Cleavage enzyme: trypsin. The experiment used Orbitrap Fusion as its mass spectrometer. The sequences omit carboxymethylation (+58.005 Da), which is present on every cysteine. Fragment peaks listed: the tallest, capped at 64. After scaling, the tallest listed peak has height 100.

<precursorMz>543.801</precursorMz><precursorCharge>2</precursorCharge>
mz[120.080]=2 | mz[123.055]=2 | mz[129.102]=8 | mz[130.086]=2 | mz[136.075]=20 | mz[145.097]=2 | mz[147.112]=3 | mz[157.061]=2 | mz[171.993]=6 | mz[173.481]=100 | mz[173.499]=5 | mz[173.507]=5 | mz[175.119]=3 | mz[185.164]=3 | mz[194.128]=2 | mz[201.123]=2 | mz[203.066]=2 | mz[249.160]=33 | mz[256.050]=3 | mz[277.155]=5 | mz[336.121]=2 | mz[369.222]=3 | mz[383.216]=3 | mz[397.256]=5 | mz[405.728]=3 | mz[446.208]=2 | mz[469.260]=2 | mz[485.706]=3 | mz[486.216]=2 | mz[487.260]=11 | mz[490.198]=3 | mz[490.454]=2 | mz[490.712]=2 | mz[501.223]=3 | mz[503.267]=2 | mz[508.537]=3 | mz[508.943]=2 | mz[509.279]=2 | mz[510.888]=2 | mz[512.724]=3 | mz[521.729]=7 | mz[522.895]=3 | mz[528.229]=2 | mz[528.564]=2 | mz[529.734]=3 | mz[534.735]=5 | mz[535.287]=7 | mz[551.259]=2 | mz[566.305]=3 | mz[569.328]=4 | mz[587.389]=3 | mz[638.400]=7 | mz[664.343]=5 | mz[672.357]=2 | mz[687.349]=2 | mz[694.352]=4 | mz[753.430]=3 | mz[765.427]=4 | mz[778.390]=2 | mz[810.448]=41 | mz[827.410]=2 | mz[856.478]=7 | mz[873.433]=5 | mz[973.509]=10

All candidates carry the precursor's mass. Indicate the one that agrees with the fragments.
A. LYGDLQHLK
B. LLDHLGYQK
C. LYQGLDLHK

A, that is, LYGDLQHLK. Number of matched b and y ions: 10 for A, 3 for B and 7 for C.

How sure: 99%
Ions assigned: y1-H2O 129.102, y1-NH3 130.086, imm(Y) 136.075, y1 147.112, a2 249.160, b2 277.155, internal YGD 336.121, y3 397.256, y7^2+ 405.728, y8^2+ 487.260, precursor-NH3^2+ 535.287, y5 638.400, y6 753.430, y7 810.448, b7 827.410, y8 973.509